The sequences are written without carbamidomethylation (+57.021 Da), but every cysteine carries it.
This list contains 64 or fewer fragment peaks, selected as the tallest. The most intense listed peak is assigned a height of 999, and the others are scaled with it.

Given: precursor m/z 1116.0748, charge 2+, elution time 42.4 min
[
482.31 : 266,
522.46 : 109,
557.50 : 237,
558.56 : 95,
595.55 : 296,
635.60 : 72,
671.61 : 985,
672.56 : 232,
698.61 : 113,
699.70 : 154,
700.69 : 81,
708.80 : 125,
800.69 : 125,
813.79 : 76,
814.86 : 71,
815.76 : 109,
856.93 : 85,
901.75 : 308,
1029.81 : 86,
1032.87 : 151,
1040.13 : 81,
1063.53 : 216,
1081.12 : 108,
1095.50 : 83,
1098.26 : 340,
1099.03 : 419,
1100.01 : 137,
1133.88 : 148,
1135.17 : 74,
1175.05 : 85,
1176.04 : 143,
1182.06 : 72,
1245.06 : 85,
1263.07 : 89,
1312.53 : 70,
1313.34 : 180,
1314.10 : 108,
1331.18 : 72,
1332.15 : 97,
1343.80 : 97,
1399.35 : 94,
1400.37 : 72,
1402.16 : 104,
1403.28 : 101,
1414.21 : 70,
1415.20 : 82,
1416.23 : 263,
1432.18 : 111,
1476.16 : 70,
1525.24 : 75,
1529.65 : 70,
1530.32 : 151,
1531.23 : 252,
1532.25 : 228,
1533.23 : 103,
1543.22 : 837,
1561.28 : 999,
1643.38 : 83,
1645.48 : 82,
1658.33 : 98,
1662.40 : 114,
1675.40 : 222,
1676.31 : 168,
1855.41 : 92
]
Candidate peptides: {"IVIVATQMLETMTENPSPTR": "90%"}
Explained intensity: 47%
From protein: Pyruvate kinase (pyk, A0AAE2JT26)
Location: 284-303
Peak annotations: b(14) 1561.28 | y(6) 671.61 | b(14)-18 1543.22 | b(10) 1099.03 | y(8) 901.75 | y(5) 557.50 | y(6)+i 672.56 | y(9) 1032.87 | y(10) 1133.88 | b(10)+i 1100.01 | b(7)-17 708.80 | y(7) 800.69 | b(13) 1432.18 | y(5)+i 558.56 | b(8) 856.93 | b(11)-18 1182.06 | b(12) 1331.18 | b(13)-18 1414.21

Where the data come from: The study's record names Mycoplasmoides genitalium G37 and Mycoplasma mycoides subsp. capri str. GM12. Sample conditions: strain: JCVI-Syn3A; material: membrane-enriched cell fraction; genotype: synthetic minimal genome; medium: SP4 medium with 3 mg/mL maltose; time: stationary phase; extract: trypsin/Lys-C digest, C18 cleanup. The digestion used trypsin. Acquired on LTQ Orbitrap Velos Pro. MS2 resolution: low (0.5 m/z tolerance).